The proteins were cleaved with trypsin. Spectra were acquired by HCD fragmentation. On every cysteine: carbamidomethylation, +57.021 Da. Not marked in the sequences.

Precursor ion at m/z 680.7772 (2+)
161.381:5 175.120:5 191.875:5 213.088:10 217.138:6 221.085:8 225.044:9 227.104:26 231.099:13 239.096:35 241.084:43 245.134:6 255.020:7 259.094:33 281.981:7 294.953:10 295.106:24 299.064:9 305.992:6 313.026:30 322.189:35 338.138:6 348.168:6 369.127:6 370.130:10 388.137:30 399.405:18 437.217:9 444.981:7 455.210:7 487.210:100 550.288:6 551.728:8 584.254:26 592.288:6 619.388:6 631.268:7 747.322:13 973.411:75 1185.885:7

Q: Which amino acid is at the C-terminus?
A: Arginine, symbol R.

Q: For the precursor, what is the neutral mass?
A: A neutral mass of 1359.540 Da follows from (m/z − 1.00728) × 2.

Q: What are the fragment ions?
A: y1 +R (175.120), y2 +F (322.189), y3 +D (437.217), y4 +M(ox) (584.254), y5 +Y (747.322), y7 +PE (973.411), y7++ (487.210), y8++ +E (551.728), b2 +EE (259.094), b3 +E (388.137), y7-CH4SO++ (455.210), b2-H2O (241.084), b3-H2O (370.130), a2 (231.099), internal EP (227.104)

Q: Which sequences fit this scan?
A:
1) EEEPEYM(ox)DFR: 0.99

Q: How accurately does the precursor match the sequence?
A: By calculation the m/z is 680.7717, which means an error of +8.0 ppm.

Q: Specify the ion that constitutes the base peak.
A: What appears at m/z 487.210 is y7++, namely the last 7 residues (PEYMDFR), charge 2+.